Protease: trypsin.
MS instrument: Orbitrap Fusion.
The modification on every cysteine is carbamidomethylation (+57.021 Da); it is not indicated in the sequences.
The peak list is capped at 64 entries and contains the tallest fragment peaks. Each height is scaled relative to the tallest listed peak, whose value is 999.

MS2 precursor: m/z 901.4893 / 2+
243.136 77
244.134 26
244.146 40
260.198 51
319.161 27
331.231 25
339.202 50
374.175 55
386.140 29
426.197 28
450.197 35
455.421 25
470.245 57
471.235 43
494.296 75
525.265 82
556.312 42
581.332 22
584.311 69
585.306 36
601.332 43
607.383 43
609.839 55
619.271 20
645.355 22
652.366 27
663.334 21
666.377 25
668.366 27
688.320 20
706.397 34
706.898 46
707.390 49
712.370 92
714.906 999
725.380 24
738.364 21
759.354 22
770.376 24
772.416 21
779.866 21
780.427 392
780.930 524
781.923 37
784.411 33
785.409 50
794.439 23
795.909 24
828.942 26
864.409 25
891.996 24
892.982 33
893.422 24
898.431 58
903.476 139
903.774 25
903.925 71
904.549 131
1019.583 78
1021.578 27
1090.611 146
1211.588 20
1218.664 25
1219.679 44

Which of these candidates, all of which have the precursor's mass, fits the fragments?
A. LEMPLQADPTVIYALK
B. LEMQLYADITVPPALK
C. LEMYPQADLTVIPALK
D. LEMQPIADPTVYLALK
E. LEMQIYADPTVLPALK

A fits best.

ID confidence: confident
Fragment assignments: y13++ = 714.906 | y14++ M+1 = 780.930 | y14++ = 780.427 | y10 = 1090.611 | y8 = 904.549 | b6 = 712.370 | PLQAD internal = 525.265 | y9 = 1019.583 | b2 = 243.136 | y4 = 494.296 | b5 = 584.311 | b8 = 898.431 | MPLQ internal = 470.245 | y11++ = 609.839 | b3 = 374.175 | y2 = 260.198 | PLQ internal = 339.202 | y13-NH3++ M+1 = 706.898 | b4 = 471.235 | y11-NH3++ = 601.332 | y5 = 607.383 | a5 = 556.312 | y13-NH3++ = 706.397 | p-NH3++ = 892.982 | y11 = 1218.664 | y12++ = 666.377 | y3 = 331.231 | PTVIYA internal = 645.355